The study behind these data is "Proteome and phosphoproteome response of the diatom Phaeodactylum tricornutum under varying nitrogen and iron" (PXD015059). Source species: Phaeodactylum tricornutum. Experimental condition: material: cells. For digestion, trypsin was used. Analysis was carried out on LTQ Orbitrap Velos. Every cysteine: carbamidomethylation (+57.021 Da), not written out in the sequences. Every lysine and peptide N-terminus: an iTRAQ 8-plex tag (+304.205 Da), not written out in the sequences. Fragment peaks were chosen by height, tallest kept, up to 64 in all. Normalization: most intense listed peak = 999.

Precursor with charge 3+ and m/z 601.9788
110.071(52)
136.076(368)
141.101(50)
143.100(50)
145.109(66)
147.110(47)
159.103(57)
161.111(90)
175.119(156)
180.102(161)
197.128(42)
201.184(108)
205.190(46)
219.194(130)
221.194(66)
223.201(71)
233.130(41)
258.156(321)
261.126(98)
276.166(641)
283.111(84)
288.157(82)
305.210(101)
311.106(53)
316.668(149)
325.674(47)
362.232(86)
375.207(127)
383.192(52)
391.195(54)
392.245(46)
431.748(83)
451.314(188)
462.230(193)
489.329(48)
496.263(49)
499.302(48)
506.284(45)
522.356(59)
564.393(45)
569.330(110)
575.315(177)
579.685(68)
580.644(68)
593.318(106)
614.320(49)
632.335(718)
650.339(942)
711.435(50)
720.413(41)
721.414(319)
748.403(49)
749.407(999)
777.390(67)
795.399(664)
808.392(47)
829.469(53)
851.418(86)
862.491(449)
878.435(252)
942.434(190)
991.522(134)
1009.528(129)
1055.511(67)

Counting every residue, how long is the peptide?
Residues: 15.

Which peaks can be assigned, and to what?
175.12 -> y1; 276.17 -> y2; 391.20 -> y3; 462.23 -> y4; 575.32 -> y5; 288.16 -> y5^2; 632.34 -> y6; 316.67 -> y6^2; 795.40 -> y7; 942.43 -> y8; 1055.51 -> y9; 362.23 -> b1; 506.28 -> b3; 593.32 -> b4; 650.34 -> b5; 749.41 -> b6; 862.49 -> b7; 1009.53 -> b8; 258.16 -> y2-H2O; 614.32 -> y6-H2O; 777.39 -> y7-H2O; 878.44 -> y8-CH4SO; 991.52 -> b8-H2O; 721.41 -> a6; 580.64 -> prec-CH4SO^3; 233.13 -> int(LM(ox)-CO); 261.13 -> int(LM(ox)); 283.11 -> int(M(ox)Y-CO); 311.11 -> int(M(ox)Y); 136.08 -> immonium Y; 305.21 -> tag ion

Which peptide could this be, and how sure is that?
1) GSGSGVLM(ox)YGLADTR [very high]

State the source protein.
Iron starvation induced protein (ISIP2A, B7FYL2), residues 312 to 326.

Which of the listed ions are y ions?
y1, y2, y3, y4, y5, y6, y7, y8 and y9.

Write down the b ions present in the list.
b1, b3, b4, b5, b6, b7 and b8.

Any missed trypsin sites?
The peptide contains none.